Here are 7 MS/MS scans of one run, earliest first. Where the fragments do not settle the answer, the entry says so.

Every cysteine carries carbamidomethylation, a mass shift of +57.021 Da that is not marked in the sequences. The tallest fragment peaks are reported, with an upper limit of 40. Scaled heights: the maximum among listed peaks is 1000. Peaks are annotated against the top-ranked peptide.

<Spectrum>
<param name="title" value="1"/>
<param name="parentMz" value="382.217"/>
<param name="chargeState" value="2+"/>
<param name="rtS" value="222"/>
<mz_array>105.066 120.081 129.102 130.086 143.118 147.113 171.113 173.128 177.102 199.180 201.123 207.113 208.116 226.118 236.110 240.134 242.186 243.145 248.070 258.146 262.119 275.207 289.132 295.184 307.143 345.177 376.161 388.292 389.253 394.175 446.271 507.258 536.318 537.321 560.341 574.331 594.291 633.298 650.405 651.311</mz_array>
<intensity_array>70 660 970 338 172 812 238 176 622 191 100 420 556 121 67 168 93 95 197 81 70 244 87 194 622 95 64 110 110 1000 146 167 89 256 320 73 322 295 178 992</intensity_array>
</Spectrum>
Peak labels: no assignments
Interpretation: unknown

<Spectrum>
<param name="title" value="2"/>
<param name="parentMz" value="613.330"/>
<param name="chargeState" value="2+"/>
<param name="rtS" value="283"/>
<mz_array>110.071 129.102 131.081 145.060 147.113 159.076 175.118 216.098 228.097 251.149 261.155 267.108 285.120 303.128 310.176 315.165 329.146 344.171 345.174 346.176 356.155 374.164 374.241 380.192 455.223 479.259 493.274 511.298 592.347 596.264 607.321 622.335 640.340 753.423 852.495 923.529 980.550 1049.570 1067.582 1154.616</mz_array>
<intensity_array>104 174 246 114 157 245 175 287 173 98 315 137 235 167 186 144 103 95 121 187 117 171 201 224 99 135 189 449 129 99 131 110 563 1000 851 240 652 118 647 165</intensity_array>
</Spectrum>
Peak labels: no assignments
Interpretation: no peptide assigned

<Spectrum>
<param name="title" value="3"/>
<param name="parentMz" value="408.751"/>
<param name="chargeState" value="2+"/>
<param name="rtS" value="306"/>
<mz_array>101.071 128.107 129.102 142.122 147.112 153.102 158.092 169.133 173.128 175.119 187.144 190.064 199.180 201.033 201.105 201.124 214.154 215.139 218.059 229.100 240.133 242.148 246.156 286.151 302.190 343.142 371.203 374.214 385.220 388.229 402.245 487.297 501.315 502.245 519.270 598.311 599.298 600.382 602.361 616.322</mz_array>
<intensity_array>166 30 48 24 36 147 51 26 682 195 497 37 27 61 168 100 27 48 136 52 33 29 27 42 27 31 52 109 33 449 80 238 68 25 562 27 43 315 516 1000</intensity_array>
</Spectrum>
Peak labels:
175.119 → y1
402.245 → y3
501.315 → y4
602.361 → y5
215.139 → b2
158.092 → y1-17
286.151 → y2-17
385.220 → y3-17
187.144 → a2
101.071 → imm(Q)
Interpretation: TITVVQR
Estimated confidence: moderate, 80%

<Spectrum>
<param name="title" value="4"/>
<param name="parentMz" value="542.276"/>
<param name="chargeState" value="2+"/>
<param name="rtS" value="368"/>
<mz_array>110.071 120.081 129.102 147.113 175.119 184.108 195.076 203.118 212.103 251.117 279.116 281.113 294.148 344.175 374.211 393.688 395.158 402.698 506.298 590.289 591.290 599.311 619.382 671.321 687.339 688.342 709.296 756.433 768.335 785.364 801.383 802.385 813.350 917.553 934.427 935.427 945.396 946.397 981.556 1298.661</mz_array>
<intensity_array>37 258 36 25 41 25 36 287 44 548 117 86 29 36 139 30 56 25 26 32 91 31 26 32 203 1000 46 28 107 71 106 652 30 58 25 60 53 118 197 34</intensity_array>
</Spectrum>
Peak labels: no assignments
Interpretation: unidentified

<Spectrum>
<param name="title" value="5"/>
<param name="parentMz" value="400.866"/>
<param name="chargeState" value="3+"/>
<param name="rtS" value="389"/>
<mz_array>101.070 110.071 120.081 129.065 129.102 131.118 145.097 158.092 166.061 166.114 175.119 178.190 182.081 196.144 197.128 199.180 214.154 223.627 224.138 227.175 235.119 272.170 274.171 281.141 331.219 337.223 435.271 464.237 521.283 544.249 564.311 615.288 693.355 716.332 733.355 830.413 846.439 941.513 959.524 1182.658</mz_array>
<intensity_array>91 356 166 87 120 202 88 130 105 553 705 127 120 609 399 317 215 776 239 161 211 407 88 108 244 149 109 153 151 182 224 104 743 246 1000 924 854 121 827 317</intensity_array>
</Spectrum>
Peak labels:
175.119 → y1
435.271 → y3
564.311 → y4
693.355 → y5
830.413 → y6
464.237 → y7^2+
544.249 → y8^2+
158.092 → y1-17
110.071 → imm(H)
120.081 → imm(F)
Interpretation: LCPHEEFLR
Estimated confidence: very high, 99%
Modified residues: only the fixed ones; Theoretical neutral mass: 1199.5757 Da; Backbone bonds with an ion: 7 of 8; Order not shown by the fragments: F7-L8

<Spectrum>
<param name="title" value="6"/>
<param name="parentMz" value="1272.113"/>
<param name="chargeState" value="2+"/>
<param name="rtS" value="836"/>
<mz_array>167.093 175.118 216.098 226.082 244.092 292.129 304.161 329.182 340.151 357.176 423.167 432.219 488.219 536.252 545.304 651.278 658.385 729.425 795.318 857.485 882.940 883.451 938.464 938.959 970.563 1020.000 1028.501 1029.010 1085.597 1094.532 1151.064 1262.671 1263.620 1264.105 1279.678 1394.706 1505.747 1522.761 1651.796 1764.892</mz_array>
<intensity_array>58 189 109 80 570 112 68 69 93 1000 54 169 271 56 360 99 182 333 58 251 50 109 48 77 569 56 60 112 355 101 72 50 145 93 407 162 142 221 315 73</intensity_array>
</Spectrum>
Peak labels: no assignments
Interpretation: none found

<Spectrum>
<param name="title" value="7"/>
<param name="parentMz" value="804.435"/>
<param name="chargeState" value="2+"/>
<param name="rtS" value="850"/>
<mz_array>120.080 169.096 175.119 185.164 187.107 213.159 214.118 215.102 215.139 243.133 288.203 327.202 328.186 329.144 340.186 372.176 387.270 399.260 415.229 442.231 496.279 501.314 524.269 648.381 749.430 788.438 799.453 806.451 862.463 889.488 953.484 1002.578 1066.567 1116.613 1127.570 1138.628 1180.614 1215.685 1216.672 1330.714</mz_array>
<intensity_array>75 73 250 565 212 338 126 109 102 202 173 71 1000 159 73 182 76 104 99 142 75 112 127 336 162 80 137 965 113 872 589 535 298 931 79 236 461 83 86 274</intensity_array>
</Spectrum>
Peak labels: no assignments
Interpretation: none found

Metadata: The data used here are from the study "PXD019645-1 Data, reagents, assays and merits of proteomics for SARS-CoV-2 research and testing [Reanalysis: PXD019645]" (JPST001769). Enzyme: trypsin. Measured on Orbitrap Fusion Lumos.